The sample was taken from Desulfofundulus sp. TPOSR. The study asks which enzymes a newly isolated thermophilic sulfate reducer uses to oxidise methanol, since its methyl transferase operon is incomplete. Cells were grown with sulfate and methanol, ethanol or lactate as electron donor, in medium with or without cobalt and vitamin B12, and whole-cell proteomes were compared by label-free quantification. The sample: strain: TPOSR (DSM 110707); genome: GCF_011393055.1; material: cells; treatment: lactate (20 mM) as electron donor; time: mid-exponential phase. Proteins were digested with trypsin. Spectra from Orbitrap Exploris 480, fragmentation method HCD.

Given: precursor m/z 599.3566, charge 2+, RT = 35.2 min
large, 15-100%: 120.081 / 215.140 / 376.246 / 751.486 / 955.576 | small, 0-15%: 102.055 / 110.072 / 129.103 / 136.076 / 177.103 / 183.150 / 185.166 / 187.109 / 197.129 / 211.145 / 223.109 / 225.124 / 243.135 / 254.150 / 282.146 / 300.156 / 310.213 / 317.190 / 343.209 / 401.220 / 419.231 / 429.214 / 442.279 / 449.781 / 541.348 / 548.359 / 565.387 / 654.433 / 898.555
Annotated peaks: 187.11 is y(2)+ +PA; 343.21 is y(3)+ +R; 442.28 is y(4)+ +V; 541.35 is y(5)+ +V; 654.43 is y(6)+ +L; 751.49 is y(7)+ +P; 376.25 is y(7)++; 898.56 is y(8)+ +F; 449.78 is y(8)++; 955.58 is y(9)+ +G; 243.14 is b(2)+ +EI; 300.16 is b(3)+ +G; 225.12 is b(2)-H2O+; 282.15 is b(3)-H2O+; 429.21 is b(4)-H2O+; 102.06 is a(1)+; 215.14 is a(2)+; 183.15 is internal PL-CO; 211.15 is internal PL; 310.21 is internal PLV; 565.39 is internal PLVVR; 120.08 is F immonium
Call: EIGFPLVVRPA
Estimated probability: 99%
Modified residues: none; Molecular formula: C57H92N14O14; Calculated mass: 1196.6917 Da; Error: +5.8 ppm; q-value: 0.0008; Protein: Carbamoyl phosphate synthase large chain (carB, A0A1M6BTE4); Termini: one end was not made by the enzyme; Residues whose order the peaks leave open: E1-I2, P10-A11